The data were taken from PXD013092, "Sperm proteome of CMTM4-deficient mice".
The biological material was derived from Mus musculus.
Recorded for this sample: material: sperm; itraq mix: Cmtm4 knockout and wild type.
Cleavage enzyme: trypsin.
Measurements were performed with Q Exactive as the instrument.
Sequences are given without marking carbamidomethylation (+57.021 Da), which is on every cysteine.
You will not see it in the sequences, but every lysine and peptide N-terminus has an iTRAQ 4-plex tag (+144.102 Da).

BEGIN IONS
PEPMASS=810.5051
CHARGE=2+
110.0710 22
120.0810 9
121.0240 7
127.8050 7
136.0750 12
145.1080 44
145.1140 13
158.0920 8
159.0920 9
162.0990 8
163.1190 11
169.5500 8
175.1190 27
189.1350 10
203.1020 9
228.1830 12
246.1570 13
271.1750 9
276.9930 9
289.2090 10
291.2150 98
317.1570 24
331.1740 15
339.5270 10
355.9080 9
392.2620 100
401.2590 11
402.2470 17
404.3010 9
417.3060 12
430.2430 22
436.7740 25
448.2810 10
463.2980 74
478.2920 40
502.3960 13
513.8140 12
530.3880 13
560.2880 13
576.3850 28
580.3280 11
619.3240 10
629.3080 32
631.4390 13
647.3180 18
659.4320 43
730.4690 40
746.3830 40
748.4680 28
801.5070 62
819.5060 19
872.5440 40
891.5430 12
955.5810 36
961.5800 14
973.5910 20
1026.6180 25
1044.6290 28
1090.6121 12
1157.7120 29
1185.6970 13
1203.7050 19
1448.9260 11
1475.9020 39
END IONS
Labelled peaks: 291.2150 -> y1 +K | 392.2620 -> y2 +T | 463.2980 -> y3 +A | 576.3850 -> y4 +L | 748.4680 -> y6 +TA | 819.5060 -> y7 +A | 961.5800 -> y9 +AA | 1090.6121 -> y10 +E | 1203.7050 -> y11 +L | 417.3060 -> b1 +K | 530.3880 -> b2 +L | 659.4320 -> b3 +E | 730.4690 -> b4 +A | 801.5070 -> b5 +A | 872.5440 -> b6 +A | 436.7740 -> b6++ | 973.5910 -> b7 +T | 1044.6290 -> b8 +A | 1157.7120 -> b9 +L | 1185.6970 -> y11-H2O | 955.5810 -> b7-H2O | 478.2920 -> b7-H2O++ | 1026.6180 -> b8-H2O | 513.8140 -> b8-H2O++ | 502.3960 -> a2 | 631.4390 -> a3 | 145.1080 -> intact tag
Top candidate: KLEAAATALATK
Certainty: secure
PTMs: only the fixed ones; Molecular formula: C64[13C]9H130N17[15N]3O20; Calculated mass: 1618.9983 Da; Error: -1.7 ppm; Backbone bonds with an ion: 11 of 11; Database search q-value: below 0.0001; Source protein: Large ribosomal subunit protein uL4 (Rpl4, Q9D8E6); Organism: Mus musculus; Precursor neutral mass: 1618.996 Da